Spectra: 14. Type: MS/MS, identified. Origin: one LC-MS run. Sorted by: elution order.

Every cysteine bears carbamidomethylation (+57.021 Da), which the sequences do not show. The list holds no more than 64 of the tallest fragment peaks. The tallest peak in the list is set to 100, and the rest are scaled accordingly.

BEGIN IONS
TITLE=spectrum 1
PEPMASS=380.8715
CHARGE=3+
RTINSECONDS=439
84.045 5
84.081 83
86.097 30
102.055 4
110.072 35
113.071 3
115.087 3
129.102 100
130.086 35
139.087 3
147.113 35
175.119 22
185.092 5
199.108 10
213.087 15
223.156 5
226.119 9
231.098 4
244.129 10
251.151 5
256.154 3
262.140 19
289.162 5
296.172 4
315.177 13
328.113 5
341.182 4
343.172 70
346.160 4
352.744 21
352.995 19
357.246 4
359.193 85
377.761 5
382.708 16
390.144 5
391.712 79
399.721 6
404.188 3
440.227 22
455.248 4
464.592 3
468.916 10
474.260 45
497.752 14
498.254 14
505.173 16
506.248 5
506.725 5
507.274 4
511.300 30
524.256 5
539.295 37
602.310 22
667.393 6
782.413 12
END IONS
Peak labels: 147.113 y1; 262.140 y2; 359.193 y3; 602.310 y5; 399.721 y7++; 343.172 b3; 440.227 b4; 539.295 b5; 667.393 b6; 782.413 b7; 391.712 b7++; 497.752 b9++; 129.102 y1-H2O; 130.086 y1-NH3; 244.129 y2-H2O; 341.182 y3-H2O; 382.708 b7-H2O++; 315.177 a3; 511.300 a5; 185.092 int. DP-CO; 213.087 int. DP; 328.113 int. DPD; 84.045 E-H2O immonium; 84.081 K-NH3 immonium; 102.055 E immonium; 498.254 b9++ 13C
Peptide: RGEPVKDPDK (secure, 99%)
Bonds covered: 7 of 9
Residues the ladder does not order: R1-E3

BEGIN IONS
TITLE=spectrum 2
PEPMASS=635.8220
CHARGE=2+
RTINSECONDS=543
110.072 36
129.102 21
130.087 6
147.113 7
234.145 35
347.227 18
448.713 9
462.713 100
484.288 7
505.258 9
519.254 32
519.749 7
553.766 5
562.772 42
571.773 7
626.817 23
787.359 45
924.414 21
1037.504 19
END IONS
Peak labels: 147.113 y1; 234.145 y2; 347.227 y3; 484.288 y4; 787.359 b7; 924.414 b8; 462.713 b8++; 1037.504 b9; 519.254 b9++; 562.772 b10++; 129.102 y1-H2O; 130.087 y1-NH3; 553.766 b10-H2O++; 626.817 precursor-H2O++; 110.072 H immonium
Peptide: AREETAEHLSK (probable, 90%)
Bonds covered: 4 of 10
Residues the ladder does not order: A1-E7

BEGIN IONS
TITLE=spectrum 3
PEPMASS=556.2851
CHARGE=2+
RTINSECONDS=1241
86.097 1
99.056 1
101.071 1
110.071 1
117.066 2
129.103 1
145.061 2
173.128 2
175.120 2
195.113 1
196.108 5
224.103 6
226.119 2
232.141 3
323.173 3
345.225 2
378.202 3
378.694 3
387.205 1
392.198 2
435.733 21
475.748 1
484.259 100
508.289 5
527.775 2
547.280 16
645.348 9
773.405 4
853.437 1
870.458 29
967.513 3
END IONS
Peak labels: 175.120 y1; 232.141 y2; 345.225 y3; 508.289 y4; 645.348 y5; 773.405 y6; 387.205 y6++; 870.458 y7; 435.733 y7++; 967.513 y8; 484.259 y8++; 527.775 y9++; 145.061 b2; 378.694 y6-NH3++; 853.437 y7-NH3; 475.748 y8-NH3++; 224.103 b3-H2O; 117.066 a2; 547.280 precursor-H2O++; 195.113 int. PP; 226.119 int. PQ; 323.173 int. PPQ; 86.097 L/I immonium; 101.071 Q immonium; 110.071 H immonium
Peptide: GSPPQHYIGR (secure, 99%)
Bonds covered: 9 of 9
Residues the ladder does not order: none

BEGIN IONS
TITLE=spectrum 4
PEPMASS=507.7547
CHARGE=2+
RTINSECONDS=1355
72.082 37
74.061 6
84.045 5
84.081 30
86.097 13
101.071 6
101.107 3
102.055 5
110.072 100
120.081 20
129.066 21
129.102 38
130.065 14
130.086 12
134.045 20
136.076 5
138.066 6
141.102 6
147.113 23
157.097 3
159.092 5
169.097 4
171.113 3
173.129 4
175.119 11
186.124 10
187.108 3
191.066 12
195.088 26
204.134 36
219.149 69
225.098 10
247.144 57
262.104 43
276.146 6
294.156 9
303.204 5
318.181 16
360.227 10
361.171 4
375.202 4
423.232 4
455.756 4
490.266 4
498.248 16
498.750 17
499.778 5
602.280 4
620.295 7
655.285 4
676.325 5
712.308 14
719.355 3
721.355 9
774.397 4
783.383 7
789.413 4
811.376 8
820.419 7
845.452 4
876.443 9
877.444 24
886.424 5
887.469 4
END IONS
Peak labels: 147.113 y1; 204.134 y2; 303.204 y3; 360.227 y4; 721.355 y7; 820.419 y8; 877.444 y9; 195.088 b2; 294.156 b3; 655.285 b6; 712.308 b7; 811.376 b8; 129.102 y1-H2O; 130.086 y1-NH3; 186.124 y2-H2O; 187.108 y2-NH3; 276.146 b3-H2O; 783.383 a8; 498.750 precursor-H2O++; 72.082 V immonium; 74.061 T immonium; 84.045 E-H2O immonium; 84.081 K-NH3 immonium; 101.107 K immonium; 102.055 E immonium; 110.072 H immonium
Peptide: HGVTMEGVGK (secure, 99%)
Bonds covered: 7 of 9
Residues the ladder does not order: T4-E6

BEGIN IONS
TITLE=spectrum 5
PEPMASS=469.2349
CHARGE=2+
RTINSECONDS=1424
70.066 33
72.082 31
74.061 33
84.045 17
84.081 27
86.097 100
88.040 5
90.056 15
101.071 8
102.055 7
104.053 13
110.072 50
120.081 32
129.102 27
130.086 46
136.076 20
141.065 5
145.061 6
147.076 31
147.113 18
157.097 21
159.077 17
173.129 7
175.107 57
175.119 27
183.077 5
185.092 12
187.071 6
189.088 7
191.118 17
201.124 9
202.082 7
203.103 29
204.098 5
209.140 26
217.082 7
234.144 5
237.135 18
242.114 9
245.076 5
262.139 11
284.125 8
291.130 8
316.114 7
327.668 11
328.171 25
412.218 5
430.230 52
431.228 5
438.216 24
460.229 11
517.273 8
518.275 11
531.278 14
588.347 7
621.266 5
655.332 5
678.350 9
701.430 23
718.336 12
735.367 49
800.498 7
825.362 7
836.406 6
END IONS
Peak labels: 147.113 y1; 262.139 y2; 430.230 y4; 531.278 y5; 678.350 y6; 735.367 y7; 203.103 b2; 129.102 y1-H2O; 130.086 y1-NH3; 412.218 y4-H2O; 718.336 y7-NH3; 185.092 b2-H2O; 242.114 b3-H2O; 74.061 a1; 175.107 a2; 460.229 precursor-H2O++; 284.125 int. PAD; 70.066 P immonium; 84.081 K-NH3 immonium; 88.040 D immonium; 120.081 F immonium
Peptide: TTGFTPADK (secure, 99%)
Bonds covered: 6 of 8
Residues the ladder does not order: P6-A7

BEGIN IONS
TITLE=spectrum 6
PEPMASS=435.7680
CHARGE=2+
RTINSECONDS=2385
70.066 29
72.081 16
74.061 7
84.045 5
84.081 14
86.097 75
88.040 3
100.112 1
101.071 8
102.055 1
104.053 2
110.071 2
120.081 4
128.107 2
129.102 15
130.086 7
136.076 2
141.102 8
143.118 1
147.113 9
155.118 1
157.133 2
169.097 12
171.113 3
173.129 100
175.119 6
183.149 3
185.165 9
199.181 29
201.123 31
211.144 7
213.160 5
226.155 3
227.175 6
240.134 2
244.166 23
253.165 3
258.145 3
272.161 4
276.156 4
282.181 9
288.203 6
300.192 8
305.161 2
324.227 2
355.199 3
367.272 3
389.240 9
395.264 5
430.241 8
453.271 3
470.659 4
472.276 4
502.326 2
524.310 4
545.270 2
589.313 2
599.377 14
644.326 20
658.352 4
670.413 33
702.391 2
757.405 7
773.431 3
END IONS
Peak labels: 147.113 y1; 276.156 y2; 389.240 y3; 502.326 y4; 599.377 y5; 300.192 y5++; 670.413 y6; 201.123 b2; 272.161 b3; 129.102 y1-H2O; 130.086 y1-NH3; 258.145 y2-H2O; 74.061 a1; 173.129 a2; 244.166 a3; 141.102 int. AP-CO; 143.118 int. VA-CO; 169.097 int. AP; 171.113 int. VA; 183.149 int. PI-CO; 199.181 int. II-CO; 211.144 int. PI; 227.175 int. II; 282.181 int. API; 324.227 int. PII; 395.264 int. APII; 453.271 int. PIIE; 70.066 P immonium; 72.081 V immonium; 84.045 E-H2O immonium; 84.081 K-NH3 immonium; 86.097 L/I immonium; 102.055 E immonium
Peptide: TVAPIIEK (secure, 99%)
Bonds covered: 6 of 7
Residues the ladder does not order: T1-V2

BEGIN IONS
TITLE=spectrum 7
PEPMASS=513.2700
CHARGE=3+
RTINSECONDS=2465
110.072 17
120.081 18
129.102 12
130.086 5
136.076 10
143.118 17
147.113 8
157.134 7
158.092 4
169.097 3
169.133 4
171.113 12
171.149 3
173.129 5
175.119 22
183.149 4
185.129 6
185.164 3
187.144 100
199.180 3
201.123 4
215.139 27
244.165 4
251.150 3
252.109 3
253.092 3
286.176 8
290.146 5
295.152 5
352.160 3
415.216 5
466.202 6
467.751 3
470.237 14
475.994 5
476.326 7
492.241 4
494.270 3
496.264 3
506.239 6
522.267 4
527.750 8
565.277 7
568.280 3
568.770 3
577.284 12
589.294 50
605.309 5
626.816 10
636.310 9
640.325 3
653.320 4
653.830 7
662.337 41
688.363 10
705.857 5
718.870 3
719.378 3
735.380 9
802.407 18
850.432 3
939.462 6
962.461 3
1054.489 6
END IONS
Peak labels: 175.119 y1; 290.146 y2; 492.241 y4; 589.294 y5; 295.152 y5++; 688.363 y6; 802.407 y7; 939.462 y8; 470.237 y8++; 1054.489 y9; 527.750 y9++; 577.284 y10++; 626.816 y11++; 662.337 y12++; 215.139 b2; 286.176 b3; 158.092 y1-NH3; 568.280 y10-H2O++; 568.770 y10-NH3++; 187.144 a2; 143.118 int. AV-CO; 157.134 int. LA-CO; 171.113 int. AV; 185.129 int. LA; 252.109 int. HN; 253.092 int. DH; 352.160 int. VDH; 466.202 int. VDHN; 110.072 H immonium
Peptide: TLAVVDHNVPTTDR (secure, 99%)
Bonds covered: 11 of 13
Residues the ladder does not order: T1-L2

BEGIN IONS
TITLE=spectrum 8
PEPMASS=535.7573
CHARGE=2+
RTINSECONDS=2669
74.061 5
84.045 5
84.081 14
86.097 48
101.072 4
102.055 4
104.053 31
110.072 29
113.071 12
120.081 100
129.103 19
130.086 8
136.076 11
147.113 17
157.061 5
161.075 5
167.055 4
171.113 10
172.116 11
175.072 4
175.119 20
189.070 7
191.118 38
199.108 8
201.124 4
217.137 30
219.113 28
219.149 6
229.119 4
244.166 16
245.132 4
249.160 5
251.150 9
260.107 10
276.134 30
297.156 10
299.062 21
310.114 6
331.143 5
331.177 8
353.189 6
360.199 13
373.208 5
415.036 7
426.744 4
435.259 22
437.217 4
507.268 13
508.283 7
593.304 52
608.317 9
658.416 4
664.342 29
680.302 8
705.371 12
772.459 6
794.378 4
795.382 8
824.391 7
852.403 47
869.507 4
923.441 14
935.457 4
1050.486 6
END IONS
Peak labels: 175.119 y1; 593.304 y5; 297.156 y5++; 664.342 y6; 795.382 y7; 852.403 y8; 923.441 y9; 219.113 b2; 276.134 b3; 191.118 a2; 161.075 int. GM-CO; 189.070 int. GM; 260.107 int. AGM; 331.143 int. AGMA; 104.053 M immonium; 120.081 F immonium; 136.076 Y immonium
Peptide: FAGMAPSAYR (secure, 99%)
Bonds covered: 6 of 9
Residues the ladder does not order: P6-Y9

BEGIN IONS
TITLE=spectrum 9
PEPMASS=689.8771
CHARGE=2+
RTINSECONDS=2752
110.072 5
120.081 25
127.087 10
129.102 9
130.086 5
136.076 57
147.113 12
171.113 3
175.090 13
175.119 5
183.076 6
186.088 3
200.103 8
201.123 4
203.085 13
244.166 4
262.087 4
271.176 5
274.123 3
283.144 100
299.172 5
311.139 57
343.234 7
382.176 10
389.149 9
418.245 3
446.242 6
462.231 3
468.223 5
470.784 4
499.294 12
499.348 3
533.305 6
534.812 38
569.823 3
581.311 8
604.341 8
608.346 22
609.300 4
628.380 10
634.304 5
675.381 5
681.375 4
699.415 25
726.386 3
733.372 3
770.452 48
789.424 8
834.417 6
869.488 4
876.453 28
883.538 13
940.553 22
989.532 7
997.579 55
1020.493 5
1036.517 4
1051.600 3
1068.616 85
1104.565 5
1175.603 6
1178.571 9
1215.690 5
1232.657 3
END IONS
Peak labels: 147.113 y1; 343.234 y3; 628.380 y5; 699.415 y6; 770.452 y7; 883.538 y8; 940.553 y9; 470.784 y9++; 997.579 y10; 499.294 y10++; 1068.616 y11; 534.812 y11++; 1215.690 y12; 608.346 y12++; 311.139 b2; 382.176 b3; 609.300 b6; 1036.517 b10; 129.102 y1-H2O; 130.086 y1-NH3; 733.372 b8-H2O; 283.144 a2; 581.311 a6; 171.113 int. GL; 186.088 int. AGG; 299.172 int. AGGL; 120.081 F immonium; 136.076 Y immonium
Peptide: YFAGGLAAERPVK (secure, 99%)
Bonds covered: 10 of 12
Residues the ladder does not order: E9-R10, P11-V12

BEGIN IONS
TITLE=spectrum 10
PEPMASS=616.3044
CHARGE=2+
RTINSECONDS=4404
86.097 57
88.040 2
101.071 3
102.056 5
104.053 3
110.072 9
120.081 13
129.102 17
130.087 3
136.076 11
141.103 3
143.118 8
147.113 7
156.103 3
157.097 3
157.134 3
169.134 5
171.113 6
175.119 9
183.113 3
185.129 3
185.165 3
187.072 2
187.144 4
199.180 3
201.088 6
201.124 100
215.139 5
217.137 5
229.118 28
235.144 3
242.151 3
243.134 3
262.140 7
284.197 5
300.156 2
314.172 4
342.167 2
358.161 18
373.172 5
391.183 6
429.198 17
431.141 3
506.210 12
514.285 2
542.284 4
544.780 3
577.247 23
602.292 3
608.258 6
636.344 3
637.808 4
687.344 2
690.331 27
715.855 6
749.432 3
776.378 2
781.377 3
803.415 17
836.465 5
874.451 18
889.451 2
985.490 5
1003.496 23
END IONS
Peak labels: 147.113 y1; 262.140 y2; 391.183 y3; 506.210 y4; 577.247 y5; 690.331 y6; 803.415 y7; 874.451 y8; 1003.496 y9; 229.118 b2; 358.161 b3; 429.198 b4; 542.284 b5; 129.102 y1-H2O; 130.087 y1-NH3; 373.172 y3-H2O; 985.490 y9-H2O; 88.040 a1; 201.124 a2; 514.285 a5; 157.134 int. AL-CO; 185.129 int. AL; 187.072 int. AD; 201.088 int. EA; 215.139 int. IE-CO; 243.134 int. IE; 300.156 int. LAD; 314.172 int. IEA; 431.141 int. ADED; 86.097 L/I immonium; 102.056 E immonium
Peptide: DIEALLADEDK (secure, 99%)
Bonds covered: 9 of 10
Residues the ladder does not order: D1-I2

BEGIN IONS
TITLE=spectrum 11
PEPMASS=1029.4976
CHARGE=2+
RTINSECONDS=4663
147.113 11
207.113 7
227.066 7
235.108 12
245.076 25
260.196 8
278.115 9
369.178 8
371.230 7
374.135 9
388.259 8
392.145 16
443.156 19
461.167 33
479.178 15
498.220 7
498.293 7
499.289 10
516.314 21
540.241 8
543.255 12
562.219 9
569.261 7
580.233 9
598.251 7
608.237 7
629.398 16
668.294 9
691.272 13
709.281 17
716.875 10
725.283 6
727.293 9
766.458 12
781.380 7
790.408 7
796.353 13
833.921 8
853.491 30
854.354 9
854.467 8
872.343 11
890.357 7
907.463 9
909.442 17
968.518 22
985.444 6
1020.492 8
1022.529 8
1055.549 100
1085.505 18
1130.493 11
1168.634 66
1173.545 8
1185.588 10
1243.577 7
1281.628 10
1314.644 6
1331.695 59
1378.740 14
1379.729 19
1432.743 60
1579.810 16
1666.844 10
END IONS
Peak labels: 147.113 y1; 260.196 y2; 388.259 y3; 516.314 y4; 629.398 y5; 766.458 y6; 853.491 y7; 968.518 y8; 1055.549 y9; 1168.634 y10; 1331.695 y11; 1432.743 y12; 716.875 y12++; 1579.810 y13; 790.408 y13++; 1666.844 y14; 833.921 y14++; 907.463 y15++; 245.076 b2; 392.145 b3; 479.178 b4; 727.293 b6; 890.357 b7; 371.230 y3-NH3; 499.289 y4-NH3; 227.066 b2-H2O; 374.135 b3-H2O; 461.167 b4-H2O; 608.237 b5-H2O; 709.281 b6-H2O; 872.343 b7-H2O; 1020.492 precursor-H2O++; 207.113 int. FS-CO; 235.108 int. FS
Peptide: EDFSFTYISDSHIQQIK (secure, 99%)
Bonds covered: 15 of 16
Residues the ladder does not order: E1-D2

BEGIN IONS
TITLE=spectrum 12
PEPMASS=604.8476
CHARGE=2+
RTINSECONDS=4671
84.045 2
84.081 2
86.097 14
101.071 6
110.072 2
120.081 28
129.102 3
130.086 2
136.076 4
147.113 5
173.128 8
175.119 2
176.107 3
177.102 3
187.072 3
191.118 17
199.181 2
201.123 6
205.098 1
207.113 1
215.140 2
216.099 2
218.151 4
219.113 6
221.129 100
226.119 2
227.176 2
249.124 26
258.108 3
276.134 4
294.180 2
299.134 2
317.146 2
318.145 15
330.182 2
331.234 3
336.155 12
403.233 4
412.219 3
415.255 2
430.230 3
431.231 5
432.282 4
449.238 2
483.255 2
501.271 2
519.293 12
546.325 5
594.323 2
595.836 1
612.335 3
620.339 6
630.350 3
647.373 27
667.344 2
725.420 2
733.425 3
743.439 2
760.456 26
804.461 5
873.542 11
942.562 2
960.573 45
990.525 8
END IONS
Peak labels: 147.113 y1; 218.151 y2; 331.234 y3; 432.282 y4; 546.325 y5; 647.373 y6; 760.456 y7; 873.542 y8; 960.573 y9; 249.124 b2; 336.155 b3; 449.238 b4; 129.102 y1-H2O; 130.086 y1-NH3; 201.123 y2-NH3; 415.255 y4-NH3; 630.350 y6-NH3; 942.562 y9-H2O; 318.145 b3-H2O; 431.231 b4-H2O; 221.129 a2; 199.181 int. LI-CO; 215.140 int. IT; 216.099 int. TN; 227.176 int. LI; 299.134 int. TNT-H2O; 317.146 int. TNT; 430.230 int. ITNT; 84.081 K-NH3 immonium; 86.097 L/I immonium; 120.081 F immonium
Peptide: TFSLITNTLAK (secure, 99%)
Bonds covered: 9 of 10
Residues the ladder does not order: T1-F2

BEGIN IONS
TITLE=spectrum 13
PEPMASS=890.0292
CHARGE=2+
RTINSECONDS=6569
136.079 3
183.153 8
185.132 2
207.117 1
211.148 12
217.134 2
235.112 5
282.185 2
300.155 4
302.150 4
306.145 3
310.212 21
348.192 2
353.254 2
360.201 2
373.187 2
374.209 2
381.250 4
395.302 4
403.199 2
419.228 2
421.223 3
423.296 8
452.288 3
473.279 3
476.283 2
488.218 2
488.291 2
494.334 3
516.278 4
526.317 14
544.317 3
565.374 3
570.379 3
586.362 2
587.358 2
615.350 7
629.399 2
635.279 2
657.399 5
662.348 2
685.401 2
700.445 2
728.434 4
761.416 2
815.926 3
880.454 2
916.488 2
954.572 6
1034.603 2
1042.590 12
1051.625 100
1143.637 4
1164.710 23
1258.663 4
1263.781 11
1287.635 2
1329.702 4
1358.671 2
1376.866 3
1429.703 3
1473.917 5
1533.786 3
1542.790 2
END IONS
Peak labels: 360.201 y4; 473.279 y5; 586.362 y6; 657.399 y7; 954.572 y10; 1051.625 y11; 526.317 y11++; 1164.710 y12; 1263.781 y13; 1376.866 y14; 1473.917 y15; 306.145 b3; 403.199 b4; 516.278 b5; 615.350 b6; 728.434 b7; 1034.603 y11-NH3; 587.358 a6; 310.212 int. PIV; 381.250 int. APIV; 423.296 int. PIVL
Peptide: YAAPIVLPPTVAILGAGR (secure, 99%)
Bonds covered: 10 of 17
Residues the ladder does not order: Y1-A3, P9-V11, G15-R18
Probably mixed in: FPGFADTPALVADLTSR/2 at m/z 889.46, with 302.150 b3; 476.283 y4; 635.279 b6; 662.348 y6; 761.416 y7; 1042.590 y10; 1143.637 y11; 1258.663 y12; 1329.702 y13; 1533.786 y15

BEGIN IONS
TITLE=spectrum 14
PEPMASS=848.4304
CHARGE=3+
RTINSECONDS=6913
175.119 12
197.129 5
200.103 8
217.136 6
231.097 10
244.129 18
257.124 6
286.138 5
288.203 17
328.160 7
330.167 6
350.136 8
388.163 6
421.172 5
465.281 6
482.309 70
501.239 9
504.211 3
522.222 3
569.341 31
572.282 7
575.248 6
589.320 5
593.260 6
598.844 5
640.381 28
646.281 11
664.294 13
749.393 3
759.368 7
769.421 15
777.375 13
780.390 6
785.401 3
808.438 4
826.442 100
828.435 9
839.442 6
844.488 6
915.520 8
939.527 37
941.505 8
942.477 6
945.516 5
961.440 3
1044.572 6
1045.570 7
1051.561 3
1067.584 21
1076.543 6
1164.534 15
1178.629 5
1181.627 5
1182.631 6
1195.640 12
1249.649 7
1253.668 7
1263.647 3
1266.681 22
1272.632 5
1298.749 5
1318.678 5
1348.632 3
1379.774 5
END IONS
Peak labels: 175.119 y1; 288.203 y2; 482.309 y4; 569.341 y5; 640.381 y6; 769.421 y7; 826.442 y8; 939.527 y9; 1067.584 y10; 1195.640 y11; 1266.681 y12; 1379.774 y13; 244.129 b3; 522.222 b5; 593.260 b6; 664.294 b7; 777.375 b8; 1164.534 b11; 465.281 y4-NH3; 808.438 y8-H2O; 589.320 y11-H2O++; 1249.649 y12-NH3; 504.211 b5-H2O; 575.248 b6-H2O; 646.281 b7-H2O; 759.368 b8-H2O; 200.103 int. AQ; 257.124 int. QQ; 328.160 int. AQQ; 350.136 int. AYD; 388.163 int. SNW; 421.172 int. AAYD
Peptide: TAAYDAAISNWLAQQIGEASPPLR (secure, 99%)
Bonds covered: 17 of 23
Residues the ladder does not order: T1-A3, Y4-D5, S9-W11

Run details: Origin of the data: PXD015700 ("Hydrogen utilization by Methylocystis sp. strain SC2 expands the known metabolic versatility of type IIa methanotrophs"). The sample was prepared from Methylocystis hydrogenophila. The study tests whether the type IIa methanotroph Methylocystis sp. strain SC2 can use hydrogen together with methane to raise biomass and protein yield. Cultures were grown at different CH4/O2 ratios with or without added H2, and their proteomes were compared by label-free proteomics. The sample: strain: SC2; material: cells. Protein cleavage by trypsin. Instrument used: Q Exactive.